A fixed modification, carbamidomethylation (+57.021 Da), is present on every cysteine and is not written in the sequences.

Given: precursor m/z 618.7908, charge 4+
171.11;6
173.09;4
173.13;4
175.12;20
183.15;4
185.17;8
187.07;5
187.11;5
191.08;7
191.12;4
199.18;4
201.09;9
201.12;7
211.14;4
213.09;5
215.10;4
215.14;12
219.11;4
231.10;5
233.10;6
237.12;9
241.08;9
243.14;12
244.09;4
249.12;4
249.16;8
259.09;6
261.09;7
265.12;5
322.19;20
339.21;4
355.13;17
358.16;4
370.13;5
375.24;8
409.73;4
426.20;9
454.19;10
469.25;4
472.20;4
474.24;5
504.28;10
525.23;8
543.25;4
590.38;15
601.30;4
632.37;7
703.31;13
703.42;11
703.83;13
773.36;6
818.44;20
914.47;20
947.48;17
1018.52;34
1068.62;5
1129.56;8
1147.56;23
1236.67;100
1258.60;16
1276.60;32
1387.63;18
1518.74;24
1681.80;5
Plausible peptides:
1. EGADVAFTYLEEEAEDAKETVR (99%)
Mods: none; Mass error: +0.0 ppm; From protein: Oxidoreductase YghA (yghA, A0ABY3ZC41); Species: Streptomyces rimosus; Measured neutral mass: 2471.134 Da; Stretches of unproven order: E1-G2, A3-V5, F7-T8, L10-E11, T20-V21
Explained peaks:
171.11;6 internal-VA
173.09;4 internal-EA-CO
173.13;4 internal-TV-CO
175.12;20 y1
183.15;4 unknown
185.17;8 unknown
187.07;5 b2
187.11;5 internal-DV-CO
191.08;7 unknown
191.12;4 internal-AF-CO
199.18;4 unknown
201.09;9 internal-EA
201.12;7 internal-TV
211.14;4 unknown
213.09;5 internal-ET-H2O
215.10;4 internal-DV
215.14;12 internal-LE-CO
219.11;4 internal-AF
231.10;5 internal-ET
233.10;6 unknown
237.12;9 internal-TY-CO
241.08;9 internal-EE-H2O
243.14;12 internal-LE
244.09;4 internal-GAD
249.12;4 internal-FT
249.16;8 unknown
259.09;6 internal-EE
261.09;7 unknown
265.12;5 internal-TY
322.19;20 unknown
339.21;4 unknown
355.13;17 b4-H2O
358.16;4 unknown
370.13;5 unknown
375.24;8 y3
409.73;4 y7++
426.20;9 unknown
454.19;10 b5-H2O
469.25;4 unknown
472.20;4 b5
474.24;5 y8++
504.28;10 y4
525.23;8 b6-H2O
543.25;4 b6
590.38;15 unknown
601.30;4 unknown
632.37;7 y5
703.31;13 unknown
703.42;11 y6
703.83;13 unknown
773.36;6 b8-H2O
818.44;20 y7
914.47;20 unknown
947.48;17 y8
1018.52;34 y9
1068.62;5 unknown
1129.56;8 y10-H2O
1147.56;23 y10
1236.67;100 unknown
1258.60;16 y11-H2O
1276.60;32 y11
1387.63;18 y12-H2O
1518.74;24 y13
1681.80;5 y14

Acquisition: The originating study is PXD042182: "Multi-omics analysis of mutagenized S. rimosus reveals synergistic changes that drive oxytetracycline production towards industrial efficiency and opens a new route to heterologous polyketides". The sample originates from Streptomyces rimosus subsp. rimosus. Conditions of this sample: material: cells. Digestion of the proteins employed trypsin. Instrument | Q Exactive HF. Fragment peaks have been charge-reduced to 1+ wherever their charge could be determined.